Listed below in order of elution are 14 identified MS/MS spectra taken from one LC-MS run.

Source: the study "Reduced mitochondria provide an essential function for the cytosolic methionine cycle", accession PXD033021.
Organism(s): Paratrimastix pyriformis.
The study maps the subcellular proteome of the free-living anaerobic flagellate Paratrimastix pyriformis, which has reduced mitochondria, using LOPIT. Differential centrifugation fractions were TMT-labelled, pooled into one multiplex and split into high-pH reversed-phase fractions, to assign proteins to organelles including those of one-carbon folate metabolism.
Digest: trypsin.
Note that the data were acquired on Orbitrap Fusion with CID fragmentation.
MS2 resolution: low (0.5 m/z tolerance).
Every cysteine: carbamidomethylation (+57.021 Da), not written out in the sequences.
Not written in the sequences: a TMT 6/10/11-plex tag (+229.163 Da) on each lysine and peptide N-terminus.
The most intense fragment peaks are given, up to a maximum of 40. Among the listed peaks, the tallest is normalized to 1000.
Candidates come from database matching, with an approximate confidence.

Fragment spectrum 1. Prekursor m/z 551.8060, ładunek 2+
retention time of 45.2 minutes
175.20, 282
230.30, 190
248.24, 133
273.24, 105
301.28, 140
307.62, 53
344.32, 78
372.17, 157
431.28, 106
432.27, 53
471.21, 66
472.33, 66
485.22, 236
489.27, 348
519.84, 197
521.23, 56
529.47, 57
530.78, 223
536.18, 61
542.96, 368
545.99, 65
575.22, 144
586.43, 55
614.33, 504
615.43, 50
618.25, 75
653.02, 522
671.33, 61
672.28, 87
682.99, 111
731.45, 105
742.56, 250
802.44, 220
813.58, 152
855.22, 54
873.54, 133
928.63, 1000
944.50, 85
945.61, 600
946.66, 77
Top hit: AALEQADR
Confidence: 99%
Precursor mass error: -0.6 ppm
Bonds covered: 7 of 7
Species: Paratrimastix pyriformis
Fragment ions: 175.20 y1+, 273.24 a1+, 301.28 b1+, 372.17 b2+, 471.21 y4-H2O+, 472.33 y4-NH3+, 489.27 y4+, 542.96 prec-H2O++, 586.43 a4+, 614.33 b4+, 615.43 b4+ M+1, 618.25 y5+, 731.45 y6+, 742.56 b5+, 802.44 y7+, 813.58 b6+, 928.63 b7+

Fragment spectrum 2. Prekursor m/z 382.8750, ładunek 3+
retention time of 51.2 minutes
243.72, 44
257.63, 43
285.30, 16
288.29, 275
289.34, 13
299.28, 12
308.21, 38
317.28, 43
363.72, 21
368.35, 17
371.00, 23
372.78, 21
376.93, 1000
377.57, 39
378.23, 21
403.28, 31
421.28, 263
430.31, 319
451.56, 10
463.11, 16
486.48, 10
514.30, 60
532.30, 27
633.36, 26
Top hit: FHTEDLR
Confidence: 99%
Precursor mass error: -0.0 ppm
Bonds covered: 4 of 6
Species: Paratrimastix pyriformis
Fragment ions: 288.29 y2+, 317.28 y5++, 363.72 b4-H2O++, 372.78 b4++, 376.93 prec-H2O+++, 403.28 y3+, 421.28 b5-H2O++, 430.31 b5++, 514.30 b2+, 532.30 y4+, 633.36 y5+

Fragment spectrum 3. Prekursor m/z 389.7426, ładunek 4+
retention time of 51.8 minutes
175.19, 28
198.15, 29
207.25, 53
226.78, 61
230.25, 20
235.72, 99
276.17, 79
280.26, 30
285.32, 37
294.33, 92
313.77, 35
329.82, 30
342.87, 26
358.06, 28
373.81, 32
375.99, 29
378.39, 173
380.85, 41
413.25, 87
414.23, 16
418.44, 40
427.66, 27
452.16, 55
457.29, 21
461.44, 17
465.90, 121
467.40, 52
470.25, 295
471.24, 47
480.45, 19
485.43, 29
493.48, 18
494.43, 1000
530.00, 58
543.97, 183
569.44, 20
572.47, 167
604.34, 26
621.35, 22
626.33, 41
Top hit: KPVFGVGHTR
Confidence: 99%
Precursor mass error: +0.8 ppm
Bonds covered: 6 of 9
Species: Paratrimastix pyriformis
Fragment ions: 175.19 y1+, 235.72 y4++, 285.32 y5++, 294.33 b1++, 313.77 y6++, 378.39 y7-H2O++, 413.25 y3+, 414.23 y3+ M+1, 465.90 b4++, 470.25 y4+, 471.24 y4+ M+1, 494.43 b5++, 543.97 b6++, 569.44 y5+, 572.47 b7++, 626.33 y6+

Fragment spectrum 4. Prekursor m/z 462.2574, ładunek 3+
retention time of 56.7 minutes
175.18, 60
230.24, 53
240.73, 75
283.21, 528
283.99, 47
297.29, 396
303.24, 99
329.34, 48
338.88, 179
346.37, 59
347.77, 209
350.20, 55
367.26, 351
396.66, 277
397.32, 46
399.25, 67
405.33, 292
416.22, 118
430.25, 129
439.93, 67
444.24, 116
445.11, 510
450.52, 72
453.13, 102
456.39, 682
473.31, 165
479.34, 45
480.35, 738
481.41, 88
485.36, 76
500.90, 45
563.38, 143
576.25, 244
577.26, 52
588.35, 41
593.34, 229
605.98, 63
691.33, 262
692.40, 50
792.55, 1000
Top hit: HIITDCIQR
Confidence: 99%
Precursor mass error: +0.6 ppm
Bonds covered: 8 of 8
Species: Paratrimastix pyriformis
Fragment ions: 175.18 y1+, 240.73 b2++, 297.29 b3++, 303.24 y2+, 338.88 b4-H2O++, 346.37 y5++, 347.77 b4++, 367.26 b1+, 396.66 y6++, 399.25 y3-NH3+, 405.33 b5++, 416.22 y3+, 444.24 y7-H2O++, 453.13 y7++, 456.39 prec-H2O+++, 480.35 b2+, 481.41 b2+ M+1, 485.36 b6++, 500.90 y8-H2O++, 576.25 y4+, 577.26 y4+ M+1, 593.34 b3+, 605.98 b8++, 691.33 y5+, 692.40 y5+ M+1, 792.55 y6+

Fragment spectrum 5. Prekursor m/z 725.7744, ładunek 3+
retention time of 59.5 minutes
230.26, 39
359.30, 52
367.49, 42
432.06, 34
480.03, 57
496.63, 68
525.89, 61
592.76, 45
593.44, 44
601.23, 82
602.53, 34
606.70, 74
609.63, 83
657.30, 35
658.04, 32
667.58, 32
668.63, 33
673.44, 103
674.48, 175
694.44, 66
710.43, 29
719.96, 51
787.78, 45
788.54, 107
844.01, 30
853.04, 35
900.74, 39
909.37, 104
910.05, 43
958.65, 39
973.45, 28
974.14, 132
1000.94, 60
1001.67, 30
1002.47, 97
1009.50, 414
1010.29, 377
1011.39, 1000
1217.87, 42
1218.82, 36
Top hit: EIEKPEEEKK
Confidence: 99%
Precursor mass error: +2.0 ppm
Bonds covered: 6 of 9
Species: Paratrimastix pyriformis
Fragment ions: 367.49 y2++, 432.06 y3++, 480.03 b4++, 496.63 y4++, 525.89 y7+++, 609.63 y6++, 719.96 prec-H2O+++, 909.37 y9++, 958.65 b4+, 1217.87 y6+, 1218.82 y6+ M+1

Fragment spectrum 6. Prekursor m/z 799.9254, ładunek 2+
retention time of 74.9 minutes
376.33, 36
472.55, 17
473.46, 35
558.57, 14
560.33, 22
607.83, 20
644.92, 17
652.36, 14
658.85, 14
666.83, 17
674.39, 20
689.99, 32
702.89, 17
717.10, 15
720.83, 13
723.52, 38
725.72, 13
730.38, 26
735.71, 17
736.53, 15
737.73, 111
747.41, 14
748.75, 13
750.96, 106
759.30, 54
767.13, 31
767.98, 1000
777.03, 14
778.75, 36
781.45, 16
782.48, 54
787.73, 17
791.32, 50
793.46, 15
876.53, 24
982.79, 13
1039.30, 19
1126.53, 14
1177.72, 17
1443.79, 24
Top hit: QM(+15.99)FAAMNSPK
Confidence: 90%
Precursor mass error: +0.0 ppm
Bonds covered: 4 of 9
Species: Paratrimastix pyriformis
Fragment ions: 376.33 y1+, 473.46 y2+, 560.33 y3+, 723.52 b4+, 876.53 y6+

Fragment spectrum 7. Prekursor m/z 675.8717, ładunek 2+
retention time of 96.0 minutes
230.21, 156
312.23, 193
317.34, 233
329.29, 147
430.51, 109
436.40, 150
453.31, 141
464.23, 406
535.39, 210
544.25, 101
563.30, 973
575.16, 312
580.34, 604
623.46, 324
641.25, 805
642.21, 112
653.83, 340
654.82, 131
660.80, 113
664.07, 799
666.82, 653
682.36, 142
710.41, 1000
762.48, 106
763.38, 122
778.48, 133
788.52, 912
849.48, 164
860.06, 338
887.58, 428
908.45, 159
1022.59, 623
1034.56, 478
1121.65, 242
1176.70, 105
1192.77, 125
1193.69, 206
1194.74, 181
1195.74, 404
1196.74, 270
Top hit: SFVFPTNPGR
Confidence: 99%
Precursor mass error: -0.5 ppm
Bonds covered: 8 of 9
Species: Paratrimastix pyriformis
Fragment ions: 312.23 y3-NH3+ or y6-H2O++, 317.34 b1+, 329.29 y3+, 436.40 a2+, 464.23 b2+, 535.39 a3+, 544.25 y5+, 563.30 b3+, 641.25 y6+, 642.21 y6+ M+1, 666.82 prec-H2O++, 682.36 a4+, 710.41 b4+, 788.52 y7+, 887.58 y8+, 908.45 b6+, 1022.59 b7+, 1034.56 y9+, 1176.70 b9+

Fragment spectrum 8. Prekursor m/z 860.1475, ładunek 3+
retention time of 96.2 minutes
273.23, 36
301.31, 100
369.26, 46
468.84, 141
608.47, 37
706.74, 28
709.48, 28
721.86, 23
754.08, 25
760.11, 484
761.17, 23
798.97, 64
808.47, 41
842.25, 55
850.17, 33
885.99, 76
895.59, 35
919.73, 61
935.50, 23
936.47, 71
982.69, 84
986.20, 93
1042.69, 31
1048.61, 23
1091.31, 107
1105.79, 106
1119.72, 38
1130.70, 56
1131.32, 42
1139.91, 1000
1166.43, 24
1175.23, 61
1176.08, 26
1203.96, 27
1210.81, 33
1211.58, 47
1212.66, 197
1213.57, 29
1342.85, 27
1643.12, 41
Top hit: APPITVSSPSYLAEPVQSRPPR
Confidence: 99%
Precursor mass error: +3.4 ppm
Bonds covered: 10 of 21
Species: Paratrimastix pyriformis
Fragment ions: 273.23 a1+, 301.31 b1+, 369.26 y3+, 468.84 y8++, 608.47 b4+, 709.48 b5+, 760.11 y21+++, 798.97 y14++, 808.47 b6+, 885.99 y16++, 895.59 b7+, 935.50 y17++, 936.47 y8+, 982.69 b8+, 986.20 y18++, 1042.69 y19++, 1048.61 y9-NH3+, 1091.31 y20++, 1105.79 b19++, 1119.72 y10-NH3+, 1130.70 y21-H2O++, 1139.91 y21++, 1643.12 b14+

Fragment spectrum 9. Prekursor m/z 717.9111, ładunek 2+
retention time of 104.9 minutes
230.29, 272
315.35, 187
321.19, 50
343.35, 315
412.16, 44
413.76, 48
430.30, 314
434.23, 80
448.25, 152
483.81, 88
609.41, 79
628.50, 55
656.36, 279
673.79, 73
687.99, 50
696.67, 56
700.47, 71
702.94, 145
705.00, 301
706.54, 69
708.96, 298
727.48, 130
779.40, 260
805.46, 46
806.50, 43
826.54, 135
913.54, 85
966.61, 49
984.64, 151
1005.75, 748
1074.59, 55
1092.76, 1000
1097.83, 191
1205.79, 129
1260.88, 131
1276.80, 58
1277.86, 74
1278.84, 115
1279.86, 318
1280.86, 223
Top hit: ISPEAVSALYR
Confidence: 99%
Precursor mass error: -0.3 ppm
Bonds covered: 9 of 10
Species: Paratrimastix pyriformis
Fragment ions: 315.35 a1+, 321.19 y2-NH3+, 343.35 b1+, 430.30 b2+, 434.23 y3-NH3+, 609.41 y5+, 628.50 a4+, 656.36 b4+, 708.96 prec-H2O++, 727.48 b5+, 779.40 y7+, 826.54 b6+, 913.54 b7+, 966.61 b8-H2O+, 984.64 b8+, 1005.75 y9+, 1074.59 y10-H2O+, 1092.76 y10+, 1097.83 b9+, 1260.88 b10+

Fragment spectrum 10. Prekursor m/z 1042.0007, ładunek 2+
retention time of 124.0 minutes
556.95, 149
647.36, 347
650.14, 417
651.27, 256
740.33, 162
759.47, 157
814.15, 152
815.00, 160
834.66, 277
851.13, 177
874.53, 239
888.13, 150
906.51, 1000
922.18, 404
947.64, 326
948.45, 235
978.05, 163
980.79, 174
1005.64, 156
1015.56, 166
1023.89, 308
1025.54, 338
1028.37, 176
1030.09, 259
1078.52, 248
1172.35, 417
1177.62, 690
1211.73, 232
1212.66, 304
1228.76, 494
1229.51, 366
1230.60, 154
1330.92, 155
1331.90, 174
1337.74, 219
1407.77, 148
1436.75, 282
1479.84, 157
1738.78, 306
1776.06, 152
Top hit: AGSAMVQMGDFPMADVAR
Confidence: 90%
Precursor mass error: -1.5 ppm
Bonds covered: 7 of 17
Species: Paratrimastix pyriformis
Fragment ions: 647.36 b5+, 759.47 y7+, 874.53 b7+, 906.51 y8+, 1005.64 b8+, 1078.52 y10+, 1177.62 b10+, 1337.74 y12+, 1436.75 y13+, 1738.78 b15+

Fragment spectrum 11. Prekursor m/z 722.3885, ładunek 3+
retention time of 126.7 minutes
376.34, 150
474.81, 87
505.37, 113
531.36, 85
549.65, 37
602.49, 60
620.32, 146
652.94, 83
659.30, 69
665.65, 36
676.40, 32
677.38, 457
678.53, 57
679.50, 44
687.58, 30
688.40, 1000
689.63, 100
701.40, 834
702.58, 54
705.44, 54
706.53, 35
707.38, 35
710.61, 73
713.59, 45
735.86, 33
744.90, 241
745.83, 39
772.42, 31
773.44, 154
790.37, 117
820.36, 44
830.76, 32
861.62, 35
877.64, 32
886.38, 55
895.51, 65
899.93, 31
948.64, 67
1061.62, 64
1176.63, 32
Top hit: YQADLGALDQALGDEK
Confidence: 99%
Precursor mass error: +0.9 ppm
Bonds covered: 11 of 15
Species: Paratrimastix pyriformis
Fragment ions: 376.34 y1+, 474.81 b7++, 505.37 y2+, 531.36 b8++, 620.32 y3+, 652.94 b10++, 659.30 y4-H2O+, 677.38 y4+, 678.53 y4+ M+1, 688.40 b11++, 707.38 b4+, 744.90 b12++, 772.42 y5-H2O+, 773.44 b13++ or y5-NH3+, 790.37 y5+, 820.36 b5+, 861.62 y6+, 895.51 b15++, 948.64 b7+, 1061.62 b8+, 1176.63 b9+

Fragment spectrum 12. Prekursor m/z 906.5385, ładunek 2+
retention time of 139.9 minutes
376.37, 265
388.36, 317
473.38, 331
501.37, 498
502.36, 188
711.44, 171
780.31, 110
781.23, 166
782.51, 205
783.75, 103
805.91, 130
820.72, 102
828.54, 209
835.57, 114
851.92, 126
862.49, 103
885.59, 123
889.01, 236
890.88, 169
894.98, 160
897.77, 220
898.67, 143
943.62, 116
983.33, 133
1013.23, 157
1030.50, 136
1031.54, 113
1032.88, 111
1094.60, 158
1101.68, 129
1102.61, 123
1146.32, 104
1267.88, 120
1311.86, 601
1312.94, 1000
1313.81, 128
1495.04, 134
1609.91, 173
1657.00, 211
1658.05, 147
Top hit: TGLPIASYFSGLK
Confidence: 99%
Precursor mass error: +1.4 ppm
Bonds covered: 7 of 12
Species: Paratrimastix pyriformis
Fragment ions: 376.37 y1+, 388.36 b2+, 473.38 a3+, 501.37 b3+, 502.36 b3+ M+1, 711.44 b5+, 780.31 y5+, 782.51 b6+, 897.77 prec-H2O++, 943.62 y6+, 1030.50 y7+, 1031.54 y7+ M+1, 1032.88 b8+, 1101.68 y8+, 1311.86 y10+

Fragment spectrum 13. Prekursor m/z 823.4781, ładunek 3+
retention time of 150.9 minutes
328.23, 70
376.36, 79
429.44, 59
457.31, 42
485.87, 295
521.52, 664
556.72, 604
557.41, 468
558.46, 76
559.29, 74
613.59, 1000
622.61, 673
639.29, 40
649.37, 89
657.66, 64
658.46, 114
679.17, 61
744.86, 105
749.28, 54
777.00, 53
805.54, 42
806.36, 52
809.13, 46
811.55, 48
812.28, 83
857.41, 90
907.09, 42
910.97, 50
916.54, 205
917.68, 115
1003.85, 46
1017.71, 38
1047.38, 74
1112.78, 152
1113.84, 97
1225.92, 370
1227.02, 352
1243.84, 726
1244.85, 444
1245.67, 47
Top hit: VAQTDLLAAIPETPAVWSK
Confidence: 90%
Precursor mass error: +1.3 ppm
Bonds covered: 10 of 18
Species: Paratrimastix pyriformis
Fragment ions: 376.36 y1+, 485.87 b7++, 521.52 b8++, 556.72 b9++, 613.59 b10++, 622.61 y9++, 649.37 y3+, 679.17 y10++, 777.00 b13++, 857.41 b6+, 916.54 y6+, 917.68 y6+ M+1, 1003.85 b17++, 1017.71 y7+, 1047.38 b18++, 1112.78 b9+, 1113.84 b9+ M+1, 1225.92 b10+, 1227.02 b10+ M+1, 1243.84 y9+, 1244.85 y9+ M+1

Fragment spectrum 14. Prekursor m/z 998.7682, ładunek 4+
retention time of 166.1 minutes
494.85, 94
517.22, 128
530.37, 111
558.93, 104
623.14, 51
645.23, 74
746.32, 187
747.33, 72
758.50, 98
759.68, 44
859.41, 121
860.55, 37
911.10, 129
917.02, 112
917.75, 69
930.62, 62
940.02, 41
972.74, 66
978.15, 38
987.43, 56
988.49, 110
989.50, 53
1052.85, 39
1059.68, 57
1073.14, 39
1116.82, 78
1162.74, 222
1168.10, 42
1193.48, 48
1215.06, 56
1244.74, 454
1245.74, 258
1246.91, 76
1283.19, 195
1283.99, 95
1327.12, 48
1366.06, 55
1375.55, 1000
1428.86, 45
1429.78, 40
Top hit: SDDAQIEAGQPSPGSPALGGPASATTADLQTILQTLQR
Confidence: 90%
Precursor mass error: +2.5 ppm
Bonds covered: 11 of 37
Species: Paratrimastix pyriformis
Fragment ions: 494.85 b7++, 517.22 y4+, 558.93 b9++, 645.23 y5+, 746.32 b5+, 747.33 b5+ M+1, 758.50 y6+, 759.68 y6+ M+1, 859.41 b6+, 860.55 b6+ M+1, 972.74 y8+, 988.49 b7+, 989.50 b7+ M+1, 1059.68 b8+, 1244.74 b10+, 1245.74 b10+ M+1, 1283.19 y26++, 1428.86 b12+, 1429.78 b12+ M+1